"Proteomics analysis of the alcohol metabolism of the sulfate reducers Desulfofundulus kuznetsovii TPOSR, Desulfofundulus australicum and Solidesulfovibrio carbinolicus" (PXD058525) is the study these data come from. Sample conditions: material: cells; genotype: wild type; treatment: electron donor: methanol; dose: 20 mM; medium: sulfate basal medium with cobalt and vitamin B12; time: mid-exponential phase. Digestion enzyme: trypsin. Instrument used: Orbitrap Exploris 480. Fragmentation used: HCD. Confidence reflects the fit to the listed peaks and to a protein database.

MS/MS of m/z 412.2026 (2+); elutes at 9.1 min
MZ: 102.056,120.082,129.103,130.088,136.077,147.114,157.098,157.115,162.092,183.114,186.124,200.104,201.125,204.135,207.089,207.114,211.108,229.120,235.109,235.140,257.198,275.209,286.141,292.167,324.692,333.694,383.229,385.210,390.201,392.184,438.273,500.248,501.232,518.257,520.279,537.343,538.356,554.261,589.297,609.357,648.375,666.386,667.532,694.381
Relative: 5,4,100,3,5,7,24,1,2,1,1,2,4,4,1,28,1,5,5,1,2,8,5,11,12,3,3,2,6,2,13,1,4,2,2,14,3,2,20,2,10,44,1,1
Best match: SFAQGEGK
Est. probability: 99%
Calculated monoisotopic mass: 822.3872 Da
Precursor error: +4.2 ppm
Bond coverage: 5 of 7
Source protein: DNA-directed RNA polymerase subunit beta' (rpoC, A0A4P6HIE3)
Precursor neutral mass: 822.391 Da
Order not shown by the fragments: S1-F2, G5-E6
Identified fragments: 147.11 y1, 204.14 y2, 390.20 y4, 518.26 y5, 589.30 y6, 235.11 b2, 129.10 y1-18, 130.09 y1-17, 186.12 y2-18, 500.25 y5-18, 501.23 y5-17, 207.11 a2, 102.06 imm E, 120.08 imm F
Looks chimeric with: GVEVYKK (2+), giving 157.10 b2, 275.21 y2, 286.14 b3, 385.21 b4, 438.27 y3, 537.34 y4, 666.39 y5